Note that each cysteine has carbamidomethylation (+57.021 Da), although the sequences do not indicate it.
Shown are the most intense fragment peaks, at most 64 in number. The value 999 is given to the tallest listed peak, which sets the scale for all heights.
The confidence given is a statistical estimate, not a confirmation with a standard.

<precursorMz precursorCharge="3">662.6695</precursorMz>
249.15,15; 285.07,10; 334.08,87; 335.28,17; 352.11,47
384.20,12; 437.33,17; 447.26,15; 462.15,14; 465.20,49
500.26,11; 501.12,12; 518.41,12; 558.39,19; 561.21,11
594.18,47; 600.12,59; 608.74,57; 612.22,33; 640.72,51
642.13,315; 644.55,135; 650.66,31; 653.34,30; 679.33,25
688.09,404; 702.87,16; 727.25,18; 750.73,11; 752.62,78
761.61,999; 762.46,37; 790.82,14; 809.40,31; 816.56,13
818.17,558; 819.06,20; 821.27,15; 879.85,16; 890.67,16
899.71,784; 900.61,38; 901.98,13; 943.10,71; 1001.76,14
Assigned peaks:
334.08  b3-H2O
352.11  b3
465.20  b4
608.74  y10++
612.22  b5
644.55  y11++ or y5
688.09  y12++
761.61  y13++
818.17  y14++
899.71  y15++
943.10  y16++
Shortlist:
- TSYLFSATDNIENNIKR (99%)
Modified residues: none
Formula: C86H136N24O30
Precursor mass error: +0.6 ppm
Intensity explained: 75%
Precursor neutral mass: 1984.987 Da
Stretches of unproven order: S6-A7, T8-R17

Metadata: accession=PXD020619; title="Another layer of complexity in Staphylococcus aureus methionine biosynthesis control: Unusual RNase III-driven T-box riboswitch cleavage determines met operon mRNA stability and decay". Sample from Staphylococcus aureus subsp. aureus str. Newman. Peptides were generated by digestion with trypsin. The fragment scans are low resolution (about ±0.5 m/z).